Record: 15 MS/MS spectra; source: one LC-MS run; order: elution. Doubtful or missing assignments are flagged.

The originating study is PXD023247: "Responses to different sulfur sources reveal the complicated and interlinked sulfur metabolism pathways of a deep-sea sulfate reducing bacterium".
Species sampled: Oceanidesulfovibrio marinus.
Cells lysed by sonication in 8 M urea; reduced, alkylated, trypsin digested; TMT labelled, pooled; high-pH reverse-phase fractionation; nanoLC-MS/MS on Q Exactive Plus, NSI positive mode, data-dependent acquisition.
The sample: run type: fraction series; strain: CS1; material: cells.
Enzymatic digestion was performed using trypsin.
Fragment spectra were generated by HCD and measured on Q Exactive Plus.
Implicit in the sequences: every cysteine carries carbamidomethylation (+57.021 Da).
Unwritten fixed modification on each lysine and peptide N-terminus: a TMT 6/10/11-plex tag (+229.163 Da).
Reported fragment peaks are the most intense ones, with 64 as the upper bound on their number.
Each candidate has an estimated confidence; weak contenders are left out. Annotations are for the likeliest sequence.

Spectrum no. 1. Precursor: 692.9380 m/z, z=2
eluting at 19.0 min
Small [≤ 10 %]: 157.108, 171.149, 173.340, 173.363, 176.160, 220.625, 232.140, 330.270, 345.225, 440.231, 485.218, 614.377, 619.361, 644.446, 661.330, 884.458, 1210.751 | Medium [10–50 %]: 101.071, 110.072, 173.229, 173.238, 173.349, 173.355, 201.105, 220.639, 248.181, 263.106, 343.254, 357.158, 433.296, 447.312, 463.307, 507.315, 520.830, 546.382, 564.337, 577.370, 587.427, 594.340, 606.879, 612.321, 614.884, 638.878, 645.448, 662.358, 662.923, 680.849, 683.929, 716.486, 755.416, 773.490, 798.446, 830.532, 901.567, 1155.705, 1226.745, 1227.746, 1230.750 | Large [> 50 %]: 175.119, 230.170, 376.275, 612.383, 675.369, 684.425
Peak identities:
175.119,y1 +R
232.140,y2 +G
345.225,y3 +I
612.383,y6 +PVA
798.446,y8 +GE
587.427,b1 +K
644.446,b2 +G
773.490,b3 +E
520.830,b6++ +PVA
577.370,b7++ +I
1210.751,b8 +G
157.108,y1-H2O
683.929,prec-H2O++
684.425,prec-NH3++
230.170,cleaved tag
Sequences that fit:
  KGEPVAIGR | 99%

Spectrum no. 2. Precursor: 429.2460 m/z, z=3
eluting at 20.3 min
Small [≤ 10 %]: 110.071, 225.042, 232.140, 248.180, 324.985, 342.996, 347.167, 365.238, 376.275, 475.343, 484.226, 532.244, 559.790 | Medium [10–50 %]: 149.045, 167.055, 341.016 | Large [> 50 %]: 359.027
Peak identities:
376.275,y1 +K
Sequences that fit:
  SYVM[+15.9949]PSK | 60%
  something unlisted | 40%

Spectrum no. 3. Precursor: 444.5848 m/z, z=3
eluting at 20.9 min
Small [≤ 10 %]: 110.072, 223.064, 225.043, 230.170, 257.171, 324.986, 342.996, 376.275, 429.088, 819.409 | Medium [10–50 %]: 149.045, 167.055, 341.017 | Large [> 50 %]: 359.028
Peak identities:
376.275,y1 +K
257.171,y2++ +H
819.409,b5
110.072,immonium H
230.170,cleaved tag
Sequences that fit:
  MTLEDHK | 90%

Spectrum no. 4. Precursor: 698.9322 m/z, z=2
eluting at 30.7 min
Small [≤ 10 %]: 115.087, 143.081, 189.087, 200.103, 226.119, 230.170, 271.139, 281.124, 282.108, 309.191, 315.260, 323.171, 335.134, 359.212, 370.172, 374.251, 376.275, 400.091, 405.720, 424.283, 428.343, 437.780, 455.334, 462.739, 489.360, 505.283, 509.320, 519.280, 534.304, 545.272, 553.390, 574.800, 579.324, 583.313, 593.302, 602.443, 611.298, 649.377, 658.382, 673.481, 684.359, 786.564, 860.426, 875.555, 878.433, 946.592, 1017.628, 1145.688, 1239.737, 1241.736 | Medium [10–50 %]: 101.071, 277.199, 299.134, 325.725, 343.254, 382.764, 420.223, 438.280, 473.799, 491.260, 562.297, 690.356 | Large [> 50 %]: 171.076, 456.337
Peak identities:
376.275,y1 +K
489.360,y2 +L
602.443,y3 +L
673.481,y4 +A
786.564,y5 +I
359.212,b1 +E
611.298,b3 +HD
230.170,cleaved tag
Sequences that fit:
  EHDIALLK | 90%

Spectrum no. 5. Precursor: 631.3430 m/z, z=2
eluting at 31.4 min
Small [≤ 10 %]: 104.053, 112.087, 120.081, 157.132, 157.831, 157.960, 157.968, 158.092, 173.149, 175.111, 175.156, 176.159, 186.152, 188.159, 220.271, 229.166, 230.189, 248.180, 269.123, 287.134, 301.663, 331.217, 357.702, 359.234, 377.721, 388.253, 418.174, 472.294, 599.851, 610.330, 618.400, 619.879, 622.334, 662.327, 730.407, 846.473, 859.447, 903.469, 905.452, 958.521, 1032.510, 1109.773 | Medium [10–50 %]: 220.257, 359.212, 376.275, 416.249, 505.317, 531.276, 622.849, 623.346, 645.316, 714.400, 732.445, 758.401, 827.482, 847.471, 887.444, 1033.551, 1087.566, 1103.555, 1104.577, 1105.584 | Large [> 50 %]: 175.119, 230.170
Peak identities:
175.119,y1 +R
662.327,y5
903.469,y7 +LQ
359.212,b1 +E
472.294,b2 +L
714.400,b4 +QN
827.482,b5 +L
958.521,b6 +M
1087.566,b7 +E
158.092,y1-NH3
287.134,y2-NH3
418.174,y3-NH3
331.217,a1
622.334,prec-H2O++
104.053,immonium M
112.087,immonium R-NH3
230.170,cleaved tag
Sequences that fit:
  ELQNLMER | 99%

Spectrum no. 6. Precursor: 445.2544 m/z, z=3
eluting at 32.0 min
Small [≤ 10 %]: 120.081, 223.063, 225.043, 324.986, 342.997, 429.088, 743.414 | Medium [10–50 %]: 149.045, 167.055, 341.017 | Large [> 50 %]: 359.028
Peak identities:
743.414,y8-NH3
Sequences that fit:
  ALCVATLGSGR | 60%
  something unlisted | 40%

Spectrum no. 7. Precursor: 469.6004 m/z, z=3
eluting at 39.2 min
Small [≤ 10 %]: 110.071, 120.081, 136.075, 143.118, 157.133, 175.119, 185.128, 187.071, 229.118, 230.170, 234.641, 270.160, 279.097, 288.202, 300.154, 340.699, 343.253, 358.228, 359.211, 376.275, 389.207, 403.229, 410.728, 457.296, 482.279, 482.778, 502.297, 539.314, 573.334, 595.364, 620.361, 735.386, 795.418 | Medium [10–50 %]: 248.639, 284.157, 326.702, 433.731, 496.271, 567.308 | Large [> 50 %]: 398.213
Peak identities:
175.119,y1 +R
288.202,y2 +L
403.229,y3 +D
502.297,y4 +V
573.334,y5 +A
358.228,b2 +GA
457.296,b3 +V
620.361,b4 +Y
735.386,b5 +D
136.075,immonium Y
230.170,cleaved tag
Sequences that fit:
  GAVYDVAVDLR | 90%

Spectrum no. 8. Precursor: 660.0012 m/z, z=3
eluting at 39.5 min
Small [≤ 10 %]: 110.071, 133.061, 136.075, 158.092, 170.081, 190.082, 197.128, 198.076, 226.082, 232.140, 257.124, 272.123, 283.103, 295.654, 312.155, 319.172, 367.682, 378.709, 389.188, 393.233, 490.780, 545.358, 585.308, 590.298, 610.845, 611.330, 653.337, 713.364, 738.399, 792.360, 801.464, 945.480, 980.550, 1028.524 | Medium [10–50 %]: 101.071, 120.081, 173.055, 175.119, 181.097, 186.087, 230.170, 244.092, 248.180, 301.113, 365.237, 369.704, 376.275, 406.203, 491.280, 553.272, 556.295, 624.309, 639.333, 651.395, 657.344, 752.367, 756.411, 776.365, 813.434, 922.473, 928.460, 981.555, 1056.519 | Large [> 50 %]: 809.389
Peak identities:
175.119,y1 +R
232.140,y2 +G
319.172,y3 +S
406.203,y4 +S
553.272,y5 +F
624.309,y6 +A
752.367,y7 +Q
809.389,y8 +G
922.473,y9 +I
393.233,b1 +Y
556.295,b2 +Y
657.344,b3 +T
756.411,b4 +V
813.434,b5 +G
928.460,b6 +D
1056.519,b7 +Q
158.092,y1-NH3
367.682,y7-H2O++
792.360,y8-NH3
639.333,b3-H2O
738.399,b4-H2O
365.237,a1
1028.524,a7
173.055,internal-GD
186.087,internal-GQ
244.092,internal-DQ
257.124,internal-GQA
272.123,internal-VGD
301.113,internal-GDQ
101.071,immonium Q
120.081,immonium F
136.075,immonium Y
230.170,cleaved tag
Sequences that fit:
  YYTVGDQIGQAFSSGR | 99%

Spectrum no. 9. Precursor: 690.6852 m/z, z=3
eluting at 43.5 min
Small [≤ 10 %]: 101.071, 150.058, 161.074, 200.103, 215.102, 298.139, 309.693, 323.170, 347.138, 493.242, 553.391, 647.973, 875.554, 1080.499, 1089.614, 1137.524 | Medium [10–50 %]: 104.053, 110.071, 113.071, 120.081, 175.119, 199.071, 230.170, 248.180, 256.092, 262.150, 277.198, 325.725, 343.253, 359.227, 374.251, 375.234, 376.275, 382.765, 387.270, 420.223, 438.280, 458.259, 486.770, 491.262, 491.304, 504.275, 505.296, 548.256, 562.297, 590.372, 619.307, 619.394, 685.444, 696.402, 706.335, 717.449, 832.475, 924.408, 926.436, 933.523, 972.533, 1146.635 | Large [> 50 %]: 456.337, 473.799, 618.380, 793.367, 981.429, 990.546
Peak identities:
175.119,y1 +R
262.150,y2 +S
375.234,y3 +I
504.275,y4 +E
619.307,y5 +D
706.335,y6 +S
793.367,y7 +S
924.408,y8 +M
981.429,y9 +G
1080.499,y10 +V
1137.524,y11 +G
505.296,b2 +FQ
618.380,b3 +I
717.449,b4 +V
832.475,b5 +D
933.523,b6 +T
990.546,b7 +G
1089.614,b8 +V
1146.635,b9 +G
972.533,b7-H2O
215.102,internal-VD
101.071,immonium Q
104.053,immonium M
120.081,immonium F
230.170,cleaved tag
Sequences that fit:
  FQIVDTGVGMSSDEISR | 99%

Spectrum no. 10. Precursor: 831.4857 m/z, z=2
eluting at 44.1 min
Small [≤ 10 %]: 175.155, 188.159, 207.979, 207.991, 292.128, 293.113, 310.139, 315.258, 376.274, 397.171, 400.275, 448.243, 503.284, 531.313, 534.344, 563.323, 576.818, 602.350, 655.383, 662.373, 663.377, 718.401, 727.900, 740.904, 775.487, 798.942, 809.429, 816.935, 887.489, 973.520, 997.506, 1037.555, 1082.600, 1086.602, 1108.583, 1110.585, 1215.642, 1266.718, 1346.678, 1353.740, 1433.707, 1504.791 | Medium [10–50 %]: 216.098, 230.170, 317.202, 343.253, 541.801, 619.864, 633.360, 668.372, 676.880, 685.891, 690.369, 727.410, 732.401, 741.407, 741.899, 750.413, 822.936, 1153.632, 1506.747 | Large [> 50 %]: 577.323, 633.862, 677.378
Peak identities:
376.274,y1 +K
534.344,y3 +GT
775.487,y5 +LQ
400.275,b2 +GL
531.313,b3 +M
602.350,b4 +A
887.489,b7 +GID
230.170,cleaved tag
Sequences that fit:
  GLMAGIDLQGTK | 90%

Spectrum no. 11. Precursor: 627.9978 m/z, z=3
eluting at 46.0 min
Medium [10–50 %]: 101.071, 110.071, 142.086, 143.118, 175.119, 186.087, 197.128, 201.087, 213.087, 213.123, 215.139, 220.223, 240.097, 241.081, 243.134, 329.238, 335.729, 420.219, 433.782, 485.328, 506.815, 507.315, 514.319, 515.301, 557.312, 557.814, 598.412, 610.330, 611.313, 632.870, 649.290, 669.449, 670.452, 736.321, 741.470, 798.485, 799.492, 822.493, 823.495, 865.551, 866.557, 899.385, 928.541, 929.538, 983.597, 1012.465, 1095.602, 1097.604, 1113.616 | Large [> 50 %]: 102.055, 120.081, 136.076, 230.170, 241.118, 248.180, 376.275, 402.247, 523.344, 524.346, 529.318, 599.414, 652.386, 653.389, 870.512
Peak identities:
175.119,y1 +R
420.219,y4 +SGT
649.290,y6 +ND
736.321,y7 +S
899.385,y8 +Y
1012.465,y9 +I
329.238,b1 +V
515.301,b3 +GE
741.470,b5 +II
870.512,b6 +E
983.597,b7 +I
102.055,immonium E
136.076,immonium Y
230.170,cleaved tag
Sequences that fit:
  VGEIIEIYSNDSGTR | 99%

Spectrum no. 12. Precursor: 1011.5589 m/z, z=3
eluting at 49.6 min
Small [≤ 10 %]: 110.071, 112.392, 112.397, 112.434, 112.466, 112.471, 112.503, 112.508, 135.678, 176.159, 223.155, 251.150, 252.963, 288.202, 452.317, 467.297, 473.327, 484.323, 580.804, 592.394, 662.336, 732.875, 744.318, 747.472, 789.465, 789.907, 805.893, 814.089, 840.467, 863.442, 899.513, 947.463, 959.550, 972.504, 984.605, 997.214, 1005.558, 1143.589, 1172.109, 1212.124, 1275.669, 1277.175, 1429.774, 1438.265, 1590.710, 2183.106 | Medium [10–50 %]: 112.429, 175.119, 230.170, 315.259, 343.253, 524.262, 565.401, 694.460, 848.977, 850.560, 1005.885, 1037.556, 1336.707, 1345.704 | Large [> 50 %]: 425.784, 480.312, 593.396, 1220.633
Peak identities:
175.119,y1 +R
288.202,y2 +I
484.323,y4 +PV
694.460,y6 +PI
850.560,y7 +R
425.784,y7++
848.977,y14++
1037.556,y17++ +YVD
1143.589,y19++ +PD
1172.109,y20++ +G
1220.633,y21++ +P
814.089,y21+++
1277.175,y22++ +L
1345.704,y23++ +H
343.253,b1 +L
480.312,b2 +H
593.396,b3 +L
747.472,b5 +PG
959.550,b7 +PD
1336.707,b10 +YVD
789.907,b12++ +QN
863.442,b13++ +F
2183.106,b17
1429.774,b23++
467.297,y4-NH3
840.467,y14-NH3++
1212.124,y21-NH3++
315.259,a1
452.317,a2
565.401,a3
1005.558,prec-H2O+++
1005.885,prec-NH3+++
223.155,internal-HL-CO
251.150,internal-HL
110.071,immonium H
230.170,cleaved tag
Sequences that fit:
  LHLPGPDYVDQNFLQTDRPIPVIR | 99%

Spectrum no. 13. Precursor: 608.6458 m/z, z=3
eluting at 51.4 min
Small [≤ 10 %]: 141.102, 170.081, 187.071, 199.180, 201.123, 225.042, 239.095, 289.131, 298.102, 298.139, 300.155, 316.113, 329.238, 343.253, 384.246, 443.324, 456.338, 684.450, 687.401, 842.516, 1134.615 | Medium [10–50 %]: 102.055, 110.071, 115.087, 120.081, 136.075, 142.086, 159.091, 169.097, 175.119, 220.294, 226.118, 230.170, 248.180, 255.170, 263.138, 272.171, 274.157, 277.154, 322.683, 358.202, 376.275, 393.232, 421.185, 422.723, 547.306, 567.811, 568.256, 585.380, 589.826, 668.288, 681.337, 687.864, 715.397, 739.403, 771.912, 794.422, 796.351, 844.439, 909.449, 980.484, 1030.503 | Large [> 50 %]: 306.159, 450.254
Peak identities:
175.119,y1 +R
306.159,y2 +M
421.185,y3 +D
568.256,y4 +F
681.337,y5 +I
794.422,y6 +L
909.449,y7 +D
980.484,y8 +A
393.232,b1 +Y
450.254,b2 +G
547.306,b3 +P
715.397,b5 +PA
844.439,b6 +E
1030.503,b8 +AD
289.131,y2-NH3
687.401,a5
141.102,internal-PA-CO
169.097,internal-PA
187.071,internal-AD
298.102,internal-EAD-H2O
298.139,internal-PAE
300.155,internal-ADL
316.113,internal-EAD
102.055,immonium E
120.081,immonium F
136.075,immonium Y
230.170,cleaved tag
Sequences that fit:
  YGPPAEADLIFDMR | 99%

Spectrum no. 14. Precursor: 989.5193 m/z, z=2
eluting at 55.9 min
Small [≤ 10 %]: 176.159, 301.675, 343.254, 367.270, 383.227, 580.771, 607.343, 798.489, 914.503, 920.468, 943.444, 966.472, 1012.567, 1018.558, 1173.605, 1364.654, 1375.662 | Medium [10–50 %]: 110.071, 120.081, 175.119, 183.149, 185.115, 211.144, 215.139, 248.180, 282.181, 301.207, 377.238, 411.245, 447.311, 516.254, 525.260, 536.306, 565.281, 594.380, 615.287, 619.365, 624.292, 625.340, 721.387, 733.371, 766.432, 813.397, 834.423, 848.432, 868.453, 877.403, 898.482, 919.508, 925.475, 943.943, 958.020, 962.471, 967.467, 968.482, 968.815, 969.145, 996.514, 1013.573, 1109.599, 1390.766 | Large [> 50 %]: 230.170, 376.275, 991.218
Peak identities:
175.119,y1 +R
411.245,y3 +HV
625.340,y5 +VD
377.238,b1 +F
619.365,b3 +LE
766.432,b4 +F
1012.567,b6 +FV
110.071,immonium H
120.081,immonium F
230.170,cleaved tag
Sequences that fit:
  FLEFFVPEDVDHVR | 90%

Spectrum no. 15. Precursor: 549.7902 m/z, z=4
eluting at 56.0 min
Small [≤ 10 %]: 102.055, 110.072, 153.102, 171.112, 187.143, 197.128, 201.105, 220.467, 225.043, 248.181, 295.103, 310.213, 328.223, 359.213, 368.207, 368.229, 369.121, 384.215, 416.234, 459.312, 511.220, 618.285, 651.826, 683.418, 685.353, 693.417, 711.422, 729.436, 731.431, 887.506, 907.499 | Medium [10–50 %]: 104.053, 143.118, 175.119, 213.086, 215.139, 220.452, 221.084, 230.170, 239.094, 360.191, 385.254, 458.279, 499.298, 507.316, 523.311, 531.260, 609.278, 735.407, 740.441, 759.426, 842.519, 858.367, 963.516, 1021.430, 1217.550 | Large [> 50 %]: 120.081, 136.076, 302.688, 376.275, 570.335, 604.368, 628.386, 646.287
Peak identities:
376.275,y1 +K
507.316,y2 +M
604.368,y3 +P
302.688,y3++
735.407,y4 +M
368.207,y4++
416.234,b2 +GE
531.260,b3 +D
646.287,b4 +D
858.367,b6 +PD
1021.430,b7 +Y
1217.550,b9-H2O
187.143,internal-LT-CO
197.128,internal-LT-H2O
213.086,internal-DP
215.139,internal-LT
310.213,internal-LTI-H2O
328.223,internal-LTI
102.055,immonium E
104.053,immonium M
136.076,immonium Y
230.170,cleaved tag
Sequences that fit:
  GEDDPDYLTIIMPMK | 99%
Probable second peptide in the scan: EVLGMFGIANPLR/3 at m/z 549.32, with y1 175.119, y3 385.254, b2 458.279, y4 499.298, y5 570.335, b4 628.386, y6 683.418, y7 740.441, b5 759.426, y8 887.506, b7 963.516